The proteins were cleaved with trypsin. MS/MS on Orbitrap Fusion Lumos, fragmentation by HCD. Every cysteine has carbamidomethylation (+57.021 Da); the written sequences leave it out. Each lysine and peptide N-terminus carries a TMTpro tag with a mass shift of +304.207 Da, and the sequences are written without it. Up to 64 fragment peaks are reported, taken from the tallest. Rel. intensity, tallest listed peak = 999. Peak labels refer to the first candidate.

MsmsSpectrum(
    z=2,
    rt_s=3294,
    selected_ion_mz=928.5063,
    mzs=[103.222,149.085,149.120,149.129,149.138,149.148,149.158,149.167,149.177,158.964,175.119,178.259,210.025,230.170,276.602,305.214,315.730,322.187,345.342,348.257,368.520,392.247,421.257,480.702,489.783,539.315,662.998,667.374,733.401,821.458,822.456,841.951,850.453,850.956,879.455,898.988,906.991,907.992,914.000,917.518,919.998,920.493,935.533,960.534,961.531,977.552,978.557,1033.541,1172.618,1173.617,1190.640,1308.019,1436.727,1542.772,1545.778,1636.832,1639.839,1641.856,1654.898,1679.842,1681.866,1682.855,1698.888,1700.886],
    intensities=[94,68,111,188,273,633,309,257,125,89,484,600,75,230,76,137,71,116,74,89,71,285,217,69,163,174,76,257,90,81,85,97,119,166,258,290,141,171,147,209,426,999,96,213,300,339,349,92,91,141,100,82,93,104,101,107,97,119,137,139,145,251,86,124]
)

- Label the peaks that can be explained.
  y1 at 175.119 | whole tag at 305.214 | y2 at 322.187 | b1 at 392.247 | y3 at 421.257 | b2 at 539.315 | b3 at 667.374 | b5 at 879.455 | parent-NH3++ at 919.998 | y8-NH3 at 960.534 | y8 at 977.552 | y8 M+1 at 978.557

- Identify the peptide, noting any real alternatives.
  SFQPDTGRIEVFR [firm]

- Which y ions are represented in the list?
  y1, y2, y3 and y8.

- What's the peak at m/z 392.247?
  Identity of m/z 392.247: b1 - the first residue (S), charge 1+.